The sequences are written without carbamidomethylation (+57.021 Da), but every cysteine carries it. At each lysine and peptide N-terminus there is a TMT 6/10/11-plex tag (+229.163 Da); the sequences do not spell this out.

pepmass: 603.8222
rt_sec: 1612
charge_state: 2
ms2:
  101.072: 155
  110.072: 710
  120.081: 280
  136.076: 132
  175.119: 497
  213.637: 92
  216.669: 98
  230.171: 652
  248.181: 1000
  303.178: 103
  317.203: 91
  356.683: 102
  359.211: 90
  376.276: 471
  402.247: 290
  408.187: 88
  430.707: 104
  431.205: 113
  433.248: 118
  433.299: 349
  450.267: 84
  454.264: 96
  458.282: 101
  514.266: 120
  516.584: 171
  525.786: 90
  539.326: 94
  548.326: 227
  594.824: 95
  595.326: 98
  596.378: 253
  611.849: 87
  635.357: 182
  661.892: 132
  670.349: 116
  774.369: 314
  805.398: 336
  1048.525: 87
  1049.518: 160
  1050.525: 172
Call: SMIEDQVR (prob. 50%); alternatively EDALM[Oxidation]VAGR (prob. 10%)
Neutral mass: 1205.630 Da
Explained peaks, assuming the first: 101.072 [imm Q]; 175.119 [y1]; 230.171 [cleaved tag]; 317.203 [b1]; 402.247 [y3]; 594.824 [prec-H2O++]; 595.326 [prec-H2O++ 13C]; 805.398 [b5]

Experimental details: Sample source (organism): Rattus norvegicus. The sample was digested using trypsin. Spectra from Q Exactive HF, fragmentation method HCD.